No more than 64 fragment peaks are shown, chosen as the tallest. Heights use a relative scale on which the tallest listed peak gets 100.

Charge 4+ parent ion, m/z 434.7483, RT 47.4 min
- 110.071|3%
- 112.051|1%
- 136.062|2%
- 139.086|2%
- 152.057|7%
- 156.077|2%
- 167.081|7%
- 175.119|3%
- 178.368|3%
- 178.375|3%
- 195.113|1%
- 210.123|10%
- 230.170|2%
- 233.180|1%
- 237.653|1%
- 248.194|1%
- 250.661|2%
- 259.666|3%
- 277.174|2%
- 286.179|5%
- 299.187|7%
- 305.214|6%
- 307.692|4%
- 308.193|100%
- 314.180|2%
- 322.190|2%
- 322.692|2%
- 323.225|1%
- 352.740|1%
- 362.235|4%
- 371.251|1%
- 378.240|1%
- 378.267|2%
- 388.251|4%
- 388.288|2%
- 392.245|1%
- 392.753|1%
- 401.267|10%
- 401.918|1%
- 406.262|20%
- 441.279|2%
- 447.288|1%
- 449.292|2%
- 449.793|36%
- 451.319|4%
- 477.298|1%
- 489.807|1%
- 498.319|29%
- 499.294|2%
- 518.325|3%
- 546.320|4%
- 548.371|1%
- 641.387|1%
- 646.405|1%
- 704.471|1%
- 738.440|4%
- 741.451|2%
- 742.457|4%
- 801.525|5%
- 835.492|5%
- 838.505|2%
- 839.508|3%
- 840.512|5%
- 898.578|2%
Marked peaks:
y1: 175.119
y3: 704.471
y3²⁺: 352.740
y4: 801.525
y4²⁺: 401.267
y5: 898.578
y5²⁺: 449.793
y6²⁺: 498.319
b1: 406.262
b2: 477.298
y4-NH3²⁺: 392.753
y5-NH3²⁺: 441.279
y6-NH3²⁺: 489.807
b3-H3PO4: 546.320
a1: 378.267
cleaved tag: 305.214
Assignment: [+304.2071]-TAS[+79.9663]PPPPPK[+304.2071]R
ID confidence: 99%
Modifications: a TMTpro tag on the N-terminus, phosphorylation on S3 and a TMTpro tag on K9
Elemental formula: C63[13C]14H129N16[15N]4O22P
Matched intensity: 36%
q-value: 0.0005
Protein: Serine/arginine repetitive matrix protein 1 (Srrm1, Q52KI8)
Location: 633-642
Observed mass: 1734.964 Da
Residues the ladder does not order: S3-P4, P8-K9

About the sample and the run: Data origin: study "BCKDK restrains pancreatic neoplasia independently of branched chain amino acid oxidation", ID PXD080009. The sample was taken from Mus musculus. enzyme=trypsin. The measurements used Orbitrap Fusion Lumos as the mass spectrometer and HCD for fragmentation.